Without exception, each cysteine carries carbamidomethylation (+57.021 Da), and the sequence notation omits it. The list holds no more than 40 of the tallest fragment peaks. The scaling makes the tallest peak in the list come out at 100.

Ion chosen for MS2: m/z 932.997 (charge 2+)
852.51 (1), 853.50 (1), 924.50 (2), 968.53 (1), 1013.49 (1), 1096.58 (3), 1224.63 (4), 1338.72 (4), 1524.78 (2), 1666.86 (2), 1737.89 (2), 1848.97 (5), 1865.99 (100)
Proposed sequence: KAAAGELQEDSGLHVLAR
Conf.: 0.60
Other possibilities: anything else (prob. 0.40)
Measured neutral mass: 1863.979 Da
Marked peaks: 852.51 = y8, 924.50 = parent-NH3++, 1013.49 = b10, 1096.58 = y10, 1224.63 = y11

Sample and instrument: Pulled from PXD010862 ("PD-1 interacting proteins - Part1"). This sample is of Mus musculus origin. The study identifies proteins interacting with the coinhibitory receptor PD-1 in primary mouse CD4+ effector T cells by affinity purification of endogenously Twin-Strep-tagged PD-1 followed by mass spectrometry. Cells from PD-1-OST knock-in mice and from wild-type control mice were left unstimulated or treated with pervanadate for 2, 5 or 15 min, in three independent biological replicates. Experimental condition: material: CD4+ effector T cells; extract: Strep-Tactin affinity purification of PD-1 complexes. Peptides were produced with trypsin as the protease. These spectra were measured on Orbitrap Fusion Lumos. Fragments with a clear isotope pattern were recalculated as singly charged ions.